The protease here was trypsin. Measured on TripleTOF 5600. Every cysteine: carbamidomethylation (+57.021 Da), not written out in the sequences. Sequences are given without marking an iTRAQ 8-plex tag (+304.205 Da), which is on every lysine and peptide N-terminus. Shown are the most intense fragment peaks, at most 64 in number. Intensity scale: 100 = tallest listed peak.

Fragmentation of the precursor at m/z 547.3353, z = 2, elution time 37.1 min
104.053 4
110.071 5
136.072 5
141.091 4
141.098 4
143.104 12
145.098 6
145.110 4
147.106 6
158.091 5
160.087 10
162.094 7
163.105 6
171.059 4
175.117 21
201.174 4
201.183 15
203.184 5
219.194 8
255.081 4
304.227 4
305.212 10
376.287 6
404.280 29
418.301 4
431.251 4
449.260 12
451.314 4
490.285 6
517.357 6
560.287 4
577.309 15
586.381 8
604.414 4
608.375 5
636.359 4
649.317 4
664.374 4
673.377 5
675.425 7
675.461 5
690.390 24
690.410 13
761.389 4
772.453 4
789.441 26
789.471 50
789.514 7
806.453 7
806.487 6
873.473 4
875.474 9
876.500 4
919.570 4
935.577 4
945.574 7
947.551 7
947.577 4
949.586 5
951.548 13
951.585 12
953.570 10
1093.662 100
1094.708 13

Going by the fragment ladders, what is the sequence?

With a charge of 2+, the precursor at m/z 547.3353 amounts to 1092.656 Da as a neutral molecule.

For the y series, read from the C-terminus and start from water plus a proton (19.018):
y1 175.117: +156.099 = R
y 490.285: +315.168 = an unread stretch
y 577.309: +87.024 = S
y 690.390: +113.081 = L/I
Last y -> MH+ (whole peptide): 403.27 = V with the terminal +304.21

b series (read from the N-terminus; start 1.007, a proton):
b1 404.280: +403.273 = V with the terminal +304.21
b2 517.357: +113.077 = L/I
b4 675.425: +158.068 = a gap that could be A + S, or G + T
What is left from the last b ion to MH+ less water: 400.23 = an unread stretch

Given the precursor mass, the b ion at 675.425 and the y ion at 490.285 break bonds that are 71.04 apart: A
Given the precursor mass, the b ion at 675.425 and the y ion at 175.117 break bonds that are 244.13 apart: a gap that could be F + P, or L/I + M

Partial sequence: VLSA<244.13>R. I and L are not distinguished.

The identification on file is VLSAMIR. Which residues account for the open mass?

Gap 244.13 -> MI (244.125)
The peptide's calculated mass is 1092.663 Da.

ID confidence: 0.99
Ions assigned: imm M = 104.053, y1-17 = 158.091, y1 = 175.117, tag ion = 305.212, a1 = 376.287, b1 = 404.280, y4 = 490.285, b2 = 517.357, y5-17 = 560.287, y5 = 577.309, b3-18 = 586.381, y6-17 = 673.377, b4 = 675.425, y6 = 690.390, b5 = 806.487, b6 = 919.570, prec = 1093.662